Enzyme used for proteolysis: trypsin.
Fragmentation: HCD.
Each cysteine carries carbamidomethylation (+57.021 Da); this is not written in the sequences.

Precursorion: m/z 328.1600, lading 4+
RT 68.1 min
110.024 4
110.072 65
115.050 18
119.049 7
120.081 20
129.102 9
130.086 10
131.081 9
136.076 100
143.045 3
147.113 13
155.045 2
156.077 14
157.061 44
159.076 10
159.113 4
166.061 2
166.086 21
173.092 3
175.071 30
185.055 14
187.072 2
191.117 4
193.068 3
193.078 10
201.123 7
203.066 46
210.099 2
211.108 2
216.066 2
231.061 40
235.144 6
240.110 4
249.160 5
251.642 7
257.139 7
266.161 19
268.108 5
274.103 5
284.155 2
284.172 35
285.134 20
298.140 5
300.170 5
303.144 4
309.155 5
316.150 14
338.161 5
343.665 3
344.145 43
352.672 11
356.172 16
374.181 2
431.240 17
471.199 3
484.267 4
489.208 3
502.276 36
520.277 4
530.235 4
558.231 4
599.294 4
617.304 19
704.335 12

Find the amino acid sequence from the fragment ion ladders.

A neutral mass of 1308.611 Da follows from the precursor at m/z 328.1600 with charge 4+.

Series: y; read from: C-terminus; start: water plus a proton (19.018):
y1 147.113: +128.095 = K
y2 284.172: +137.059 = H
y3 431.240: +147.068 = F
y4 502.276: +71.036 = A
y5 617.304: +115.028 = D
y6 704.335: +87.031 = S
Taking the last y ion from MH+ leaves 605.28 = an unassigned stretch

b series, N-terminal end first, starting from the mass of a proton (1.007):
b2 231.061: +230.054 = a mass that would fit D + D
b3 344.145: +113.084 = L/I

Given the precursor mass, the b ion at 344.145 and the y ion at 704.335 break bonds that are 262.15 apart: a gap (could be V + Y, in either order)

Partial sequence: [230.054]L[262.15]SDAFHK. L = Leu or Ile.

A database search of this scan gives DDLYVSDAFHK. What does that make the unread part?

The gap of 230.054 is DD, calculated 230.054.
The gap of 262.15 is YV, calculated 262.132.
Its calculated mass is 1308.599 Da, and the precursor gives 1308.611.

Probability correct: 90%
Peak assignments: 147.113 (y1), 284.172 (y2), 431.240 (y3), 502.276 (y4), 251.642 (y4^2), 617.304 (y5), 309.155 (y5^2), 704.335 (y6), 352.672 (y6^2), 231.061 (b2), 344.145 (b3), 129.102 (y1-H2O), 130.086 (y1-NH3), 266.161 (y2-H2O), 484.267 (y4-H2O), 599.294 (y5-H2O), 343.665 (y6-H2O^2), 203.066 (a2), 316.150 (a3), 159.076 (internal DA-CO), 187.072 (internal DA), 257.139 (internal FH-CO), 274.103 (internal SDA), 285.134 (internal FH), 356.172 (internal AFH), 471.199 (internal DAFH), 110.072 (H immonium), 120.081 (F immonium), 136.076 (Y immonium)